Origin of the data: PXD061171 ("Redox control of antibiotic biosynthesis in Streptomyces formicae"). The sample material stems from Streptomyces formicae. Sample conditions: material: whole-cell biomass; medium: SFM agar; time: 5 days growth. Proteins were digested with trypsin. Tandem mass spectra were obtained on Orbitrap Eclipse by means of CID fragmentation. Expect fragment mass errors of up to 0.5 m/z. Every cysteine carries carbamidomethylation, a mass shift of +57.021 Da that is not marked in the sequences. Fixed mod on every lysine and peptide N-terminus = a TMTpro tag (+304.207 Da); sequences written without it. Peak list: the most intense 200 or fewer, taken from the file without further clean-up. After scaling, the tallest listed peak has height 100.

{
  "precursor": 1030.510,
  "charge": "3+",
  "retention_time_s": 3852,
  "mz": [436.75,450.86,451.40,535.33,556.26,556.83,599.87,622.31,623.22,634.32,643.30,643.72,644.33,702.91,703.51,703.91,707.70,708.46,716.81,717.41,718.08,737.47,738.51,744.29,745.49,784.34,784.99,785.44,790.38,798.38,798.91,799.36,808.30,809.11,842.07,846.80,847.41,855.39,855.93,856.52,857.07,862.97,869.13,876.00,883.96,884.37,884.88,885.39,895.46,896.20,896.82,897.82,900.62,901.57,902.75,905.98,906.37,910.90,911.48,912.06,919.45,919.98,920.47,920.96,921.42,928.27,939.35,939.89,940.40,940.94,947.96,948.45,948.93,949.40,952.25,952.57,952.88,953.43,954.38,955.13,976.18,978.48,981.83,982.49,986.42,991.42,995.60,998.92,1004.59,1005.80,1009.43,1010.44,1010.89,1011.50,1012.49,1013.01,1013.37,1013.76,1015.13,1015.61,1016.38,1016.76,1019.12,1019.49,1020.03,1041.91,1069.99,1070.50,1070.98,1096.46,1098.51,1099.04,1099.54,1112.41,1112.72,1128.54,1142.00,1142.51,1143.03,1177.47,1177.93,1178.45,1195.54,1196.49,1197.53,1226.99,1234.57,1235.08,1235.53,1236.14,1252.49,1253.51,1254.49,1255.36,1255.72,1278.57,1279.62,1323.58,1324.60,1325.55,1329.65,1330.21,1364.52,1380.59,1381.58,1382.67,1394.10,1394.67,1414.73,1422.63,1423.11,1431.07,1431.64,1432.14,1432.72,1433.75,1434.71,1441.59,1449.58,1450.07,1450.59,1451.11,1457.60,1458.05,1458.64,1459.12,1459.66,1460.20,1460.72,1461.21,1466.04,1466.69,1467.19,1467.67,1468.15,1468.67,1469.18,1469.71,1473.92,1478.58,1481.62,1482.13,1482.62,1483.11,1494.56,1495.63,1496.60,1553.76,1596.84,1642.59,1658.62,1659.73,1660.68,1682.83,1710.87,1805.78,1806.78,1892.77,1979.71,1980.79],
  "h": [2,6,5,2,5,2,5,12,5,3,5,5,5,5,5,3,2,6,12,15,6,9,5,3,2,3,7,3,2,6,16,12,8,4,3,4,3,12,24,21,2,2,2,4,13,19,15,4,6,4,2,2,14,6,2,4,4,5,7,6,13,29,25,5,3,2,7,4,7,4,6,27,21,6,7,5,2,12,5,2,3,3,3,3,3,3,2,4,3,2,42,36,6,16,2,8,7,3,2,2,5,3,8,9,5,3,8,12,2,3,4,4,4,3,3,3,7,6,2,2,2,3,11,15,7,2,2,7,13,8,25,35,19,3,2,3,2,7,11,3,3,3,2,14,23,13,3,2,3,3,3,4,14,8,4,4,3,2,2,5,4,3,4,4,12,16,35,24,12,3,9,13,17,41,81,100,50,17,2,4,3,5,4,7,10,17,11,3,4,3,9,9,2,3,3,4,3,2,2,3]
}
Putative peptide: KYPNSSFYNGAGWGGSGESTSTAR - 0.99
Modifications: only the fixed ones
Explained intensity: 20%
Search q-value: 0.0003
From protein: Large secreted protein (KY5_7925, A0A291QN84)
Protein positions: 337-360
Protein's organism: Streptomyces formicae
Explained peaks: 535.33 y5, 622.31 y6, 808.30 y8, 895.46 y9, 952.57 y10, 1009.43 y11, 1195.54 y12, 1252.49 y13, 1323.58 y14, 1380.59 y15, 1494.56 y16, 737.47 b1, 900.62 b2, 716.81 b7^2, 798.91 b8^2, 855.93 b9^2, 884.37 b10^2, 919.98 b11^2, 948.45 b12^2, 1458.64 b23^2, 1235.53 y13-17, 623.22 y6 isotope, 738.51 b1 isotope, 809.11 y8 isotope, 901.57 b2 isotope